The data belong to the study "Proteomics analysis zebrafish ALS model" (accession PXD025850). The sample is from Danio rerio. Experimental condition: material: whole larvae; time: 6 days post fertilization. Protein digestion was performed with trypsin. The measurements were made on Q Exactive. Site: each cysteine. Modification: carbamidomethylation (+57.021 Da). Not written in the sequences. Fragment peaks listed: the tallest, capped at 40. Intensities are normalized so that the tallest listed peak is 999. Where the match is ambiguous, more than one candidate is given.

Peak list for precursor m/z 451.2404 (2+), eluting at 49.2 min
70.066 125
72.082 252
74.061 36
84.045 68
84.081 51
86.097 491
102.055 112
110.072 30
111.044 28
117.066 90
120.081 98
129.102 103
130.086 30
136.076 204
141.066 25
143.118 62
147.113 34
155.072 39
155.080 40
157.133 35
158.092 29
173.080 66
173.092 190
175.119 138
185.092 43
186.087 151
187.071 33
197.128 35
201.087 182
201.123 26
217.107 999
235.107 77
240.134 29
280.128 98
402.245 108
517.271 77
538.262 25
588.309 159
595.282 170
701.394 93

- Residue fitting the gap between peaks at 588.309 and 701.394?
  Observed 113.085, residue mass 113.084, matched to leucine or isoleucine (L/I).

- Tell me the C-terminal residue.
  Arginine (R).

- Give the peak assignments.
  y1 175.119
y3 402.245
y4 517.271
y5 588.309
y6 701.394
b2 201.087
y1-NH3 158.092
a2 173.092
imm. E-H2O 84.045
imm. L/I 86.097
imm. E 102.055

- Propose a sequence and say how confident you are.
  - AEIADLNR [confident, 99%]